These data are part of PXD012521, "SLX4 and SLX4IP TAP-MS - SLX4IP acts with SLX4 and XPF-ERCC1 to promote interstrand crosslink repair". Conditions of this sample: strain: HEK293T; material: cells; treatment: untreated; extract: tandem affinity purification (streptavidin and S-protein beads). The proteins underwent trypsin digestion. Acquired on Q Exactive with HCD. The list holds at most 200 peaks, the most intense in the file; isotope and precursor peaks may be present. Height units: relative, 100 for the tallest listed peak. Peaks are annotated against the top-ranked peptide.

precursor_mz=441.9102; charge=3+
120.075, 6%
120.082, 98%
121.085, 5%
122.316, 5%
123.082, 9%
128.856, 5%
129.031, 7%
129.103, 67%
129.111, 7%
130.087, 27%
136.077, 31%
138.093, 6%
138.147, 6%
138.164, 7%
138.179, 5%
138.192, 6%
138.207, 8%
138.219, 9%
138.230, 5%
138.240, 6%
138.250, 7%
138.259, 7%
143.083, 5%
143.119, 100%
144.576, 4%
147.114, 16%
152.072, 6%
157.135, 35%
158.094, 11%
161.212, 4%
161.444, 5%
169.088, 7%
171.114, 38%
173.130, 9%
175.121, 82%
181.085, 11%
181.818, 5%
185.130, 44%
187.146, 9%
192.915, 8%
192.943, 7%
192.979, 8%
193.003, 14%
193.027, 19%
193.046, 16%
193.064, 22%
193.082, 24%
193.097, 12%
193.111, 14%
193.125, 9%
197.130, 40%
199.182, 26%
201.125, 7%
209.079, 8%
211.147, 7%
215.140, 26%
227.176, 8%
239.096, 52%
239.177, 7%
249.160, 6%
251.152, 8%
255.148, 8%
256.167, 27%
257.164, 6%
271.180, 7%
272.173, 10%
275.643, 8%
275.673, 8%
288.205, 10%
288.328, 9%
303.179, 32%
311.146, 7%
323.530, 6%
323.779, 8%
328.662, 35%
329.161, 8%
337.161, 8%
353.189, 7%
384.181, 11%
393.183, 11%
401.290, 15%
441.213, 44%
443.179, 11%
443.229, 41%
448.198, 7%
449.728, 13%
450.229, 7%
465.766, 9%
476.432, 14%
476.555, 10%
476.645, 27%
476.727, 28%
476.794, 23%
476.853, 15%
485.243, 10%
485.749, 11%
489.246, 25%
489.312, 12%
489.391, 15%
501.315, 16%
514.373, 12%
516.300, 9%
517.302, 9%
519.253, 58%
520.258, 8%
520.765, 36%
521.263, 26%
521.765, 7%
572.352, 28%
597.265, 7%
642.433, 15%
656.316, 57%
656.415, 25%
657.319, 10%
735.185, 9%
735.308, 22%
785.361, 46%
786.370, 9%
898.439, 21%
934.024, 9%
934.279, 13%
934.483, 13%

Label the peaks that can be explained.
* 175.121 = y1
* 303.179 = y2
* 519.253 = y4
* 656.316 = y5
* 328.662 = y5++
* 785.361 = y6
* 393.183 = y6++
* 898.439 = y7
* 449.728 = y7++
* 485.243 = y8++
* 520.765 = y9++
* 171.114 = b2
* 158.094 = y1-NH3
* 384.181 = y6-H2O++
* 476.727 = y8-NH3++
* 143.119 = a2
* 256.167 = internal-LAA
* 329.161 = y5++ iso1
* 450.229 = y7++ iso1
* 485.749 = y8++ iso1
* 520.258 = y4 iso1
* 521.263 = y9++ iso1
* 521.765 = y9++ iso2
* 657.319 = y5 iso1
* 786.370 = y6 iso1

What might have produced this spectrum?
GLLAALEHSEQR (99%)

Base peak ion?
m/z 143.119 is assigned as a2, that is, the first 2 residues (GL), charge 1+, minus CO.

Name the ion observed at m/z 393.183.
For m/z 393.183, the assignment is y6++: the last 6 residues (EHSEQR), charge 2+.

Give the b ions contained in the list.
b2.

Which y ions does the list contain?
y1, y2, y4, y5, y6, y7, y8 and y9.